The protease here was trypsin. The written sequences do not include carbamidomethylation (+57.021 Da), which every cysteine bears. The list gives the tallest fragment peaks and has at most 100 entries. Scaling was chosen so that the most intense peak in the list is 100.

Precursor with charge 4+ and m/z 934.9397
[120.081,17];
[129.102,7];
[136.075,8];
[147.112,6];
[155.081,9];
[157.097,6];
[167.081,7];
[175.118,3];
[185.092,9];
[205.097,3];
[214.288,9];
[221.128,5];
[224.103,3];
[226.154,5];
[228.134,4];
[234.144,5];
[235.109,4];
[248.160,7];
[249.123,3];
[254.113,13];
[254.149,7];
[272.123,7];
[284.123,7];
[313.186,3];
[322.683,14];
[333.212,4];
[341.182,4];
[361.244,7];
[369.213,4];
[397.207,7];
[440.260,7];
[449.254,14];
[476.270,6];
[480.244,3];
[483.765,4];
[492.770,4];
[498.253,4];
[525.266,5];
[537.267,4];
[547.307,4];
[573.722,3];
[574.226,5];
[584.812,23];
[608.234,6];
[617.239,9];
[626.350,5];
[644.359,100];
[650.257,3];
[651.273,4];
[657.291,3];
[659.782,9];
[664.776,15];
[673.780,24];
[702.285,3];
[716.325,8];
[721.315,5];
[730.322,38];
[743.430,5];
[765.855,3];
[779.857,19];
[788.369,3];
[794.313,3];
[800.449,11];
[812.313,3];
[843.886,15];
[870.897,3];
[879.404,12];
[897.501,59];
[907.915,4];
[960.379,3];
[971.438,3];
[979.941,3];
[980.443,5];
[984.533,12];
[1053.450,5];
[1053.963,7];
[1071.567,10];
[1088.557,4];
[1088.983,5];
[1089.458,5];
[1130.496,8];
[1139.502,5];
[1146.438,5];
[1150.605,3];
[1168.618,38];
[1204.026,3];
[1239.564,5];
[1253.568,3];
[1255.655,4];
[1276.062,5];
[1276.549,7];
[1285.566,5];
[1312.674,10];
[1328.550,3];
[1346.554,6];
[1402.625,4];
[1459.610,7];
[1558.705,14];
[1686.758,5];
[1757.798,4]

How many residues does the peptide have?
Residues: 37.

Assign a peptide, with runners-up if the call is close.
{"FTGCYHGHADSLLVQAGSGM[Oxidation]ATFGSPSSPGVPADLTK": "confident"}

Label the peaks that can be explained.
- y1, 147.112
- y2, 248.160
- y3, 361.244
- y4, 476.270
- y5, 547.307
- y6, 644.359
- y6^2+, 322.683
- y7, 743.430
- y8, 800.449
- y9, 897.501
- y9^2+, 449.254
- y10, 984.533
- y10^2+, 492.770
- y11, 1071.567
- y12, 1168.618
- y12^2+, 584.812
- y13, 1255.655
- y14, 1312.674
- b2, 249.123
- b8, 960.379
- b10, 1146.438
- b10^2+, 573.722
- b11^2+, 617.239
- b12, 1346.554
- b12^2+, 673.780
- b13^2+, 730.322
- b14, 1558.705
- b14^2+, 779.857
- b15, 1686.758
- b15^2+, 843.886
- b16, 1757.798
- b16^2+, 879.404
- b17^2+, 907.915
- b19^2+, 979.941
- b20^2+, 1053.450
- b21^2+, 1088.983
- b22^2+, 1139.502
- y1-18, 129.102
- y6-18, 626.350
- y10-18^2+, 483.765
- y12-18, 1150.605
- b11-18^2+, 608.234
- b12-18, 1328.550
- b12-18^2+, 664.776
- b13-18^2+, 721.315
- b16-17^2+, 870.897
- b22-18^2+, 1130.496
- b23-18^2+, 1204.026
- b25-18^2+, 1276.062
- b25-17^2+, 1276.549
- a2, 221.128
- int. PG, 155.081
- int. GV, 157.097
- int. SP-18, 167.081
- int. SP, 185.092
- int. FG, 205.097
- int. VQ, 228.134
- int. SPS-18, 254.113
- int. PGV, 254.149
- int. SPS, 272.123
- int. PAD, 284.123
- int. SPGV, 341.182
- int. PADL, 397.207
- int. PADLT, 498.253
- int. PSSPGV, 525.266
- int. PGVPAD, 537.267
- Imm-F, 120.081
- Imm-Y, 136.075
- b19^2+ M+1, 980.443